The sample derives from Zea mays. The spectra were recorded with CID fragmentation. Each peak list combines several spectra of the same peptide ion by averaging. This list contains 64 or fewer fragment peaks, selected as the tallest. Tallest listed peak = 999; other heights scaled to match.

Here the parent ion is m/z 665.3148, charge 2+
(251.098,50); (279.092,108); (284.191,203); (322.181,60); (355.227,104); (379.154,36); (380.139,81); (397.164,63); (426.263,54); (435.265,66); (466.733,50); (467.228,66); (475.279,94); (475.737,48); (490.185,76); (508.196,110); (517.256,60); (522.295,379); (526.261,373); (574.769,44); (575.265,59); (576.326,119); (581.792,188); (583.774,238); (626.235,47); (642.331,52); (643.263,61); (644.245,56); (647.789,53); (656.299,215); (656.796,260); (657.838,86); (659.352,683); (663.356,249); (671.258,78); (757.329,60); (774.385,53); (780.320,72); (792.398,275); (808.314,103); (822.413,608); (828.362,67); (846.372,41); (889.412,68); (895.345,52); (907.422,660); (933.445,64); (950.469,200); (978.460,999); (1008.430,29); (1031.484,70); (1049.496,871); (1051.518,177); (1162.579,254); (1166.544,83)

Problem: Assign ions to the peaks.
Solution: y2 (322.181) | y3 (435.265) | y4 (522.295) | y5 (659.352) | y6 (822.413) | y7 (950.469) | y7++ (475.737) | y8 (1051.518) | y8++ (526.261) | y9 (1166.544) | y9++ (583.774) | b2 (279.092) | b3 (380.139) | b4 (508.196) | b5 (671.258) | b6 (808.314) | b7 (895.345) | b8 (1008.430) | y5-NH3 (642.331) | y7-NH3 (933.445) | y7-H2O++ (466.733) | y7-NH3++ (467.228) | y8-H2O++ (517.256) | y9-H2O++ (574.769) | y9-NH3++ (575.265) | b4-H2O (490.185) | a2 (251.098) | a5 (643.263) | a6 (780.320) | prec-H2O++ (656.299) | prec-NH3++ (656.796)

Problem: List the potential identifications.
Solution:
  YDTQYHSLFR (99%)

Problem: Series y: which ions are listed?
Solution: y2, y3, y4, y5, y6, y7, y8 and y9.

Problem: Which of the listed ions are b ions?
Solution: b2, b3, b4, b5, b6, b7 and b8.

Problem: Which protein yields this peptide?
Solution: Phospholipase D alpha 1 (PLD1, Q43270), residues 369 to 378.

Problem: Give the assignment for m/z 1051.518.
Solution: m/z 1051.518 is identified as y8, representing the last 8 residues (TQYHSLFR), charge 1+.